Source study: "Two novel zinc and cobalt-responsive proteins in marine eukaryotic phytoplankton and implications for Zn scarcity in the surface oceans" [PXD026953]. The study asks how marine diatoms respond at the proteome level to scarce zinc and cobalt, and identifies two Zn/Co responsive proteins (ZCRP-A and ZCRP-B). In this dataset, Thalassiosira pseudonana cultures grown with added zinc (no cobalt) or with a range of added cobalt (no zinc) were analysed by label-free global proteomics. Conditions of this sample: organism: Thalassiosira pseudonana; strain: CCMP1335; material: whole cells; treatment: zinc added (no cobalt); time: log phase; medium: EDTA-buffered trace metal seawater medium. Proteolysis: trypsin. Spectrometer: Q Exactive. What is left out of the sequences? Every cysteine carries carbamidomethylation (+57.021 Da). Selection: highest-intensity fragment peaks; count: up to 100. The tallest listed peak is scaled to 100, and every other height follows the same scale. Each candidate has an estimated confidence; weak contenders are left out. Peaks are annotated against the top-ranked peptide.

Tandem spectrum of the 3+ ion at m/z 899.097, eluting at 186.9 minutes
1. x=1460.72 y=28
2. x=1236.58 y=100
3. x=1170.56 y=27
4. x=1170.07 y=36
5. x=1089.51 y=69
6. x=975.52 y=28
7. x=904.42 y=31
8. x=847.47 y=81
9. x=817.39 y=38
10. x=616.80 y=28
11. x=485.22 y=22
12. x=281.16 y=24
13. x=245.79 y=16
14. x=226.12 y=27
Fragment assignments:
b3+	226.12
b6+	485.22
y8+	817.39
y9+	904.42
y11+	1089.51
y22++	1170.07
y12+	1236.58
Peptide: AGPMGAVFRPDNFVFGQSGAGNNWAK, high, 90%
Modified residues: none; Chemical formula: C121H175N35O34S; Protein: Tubulin beta chain (TUB3, B8BRR6); Order not shown by the fragments: A1-P3, G5-A6, V7-V14, G16-Q17, G19-K26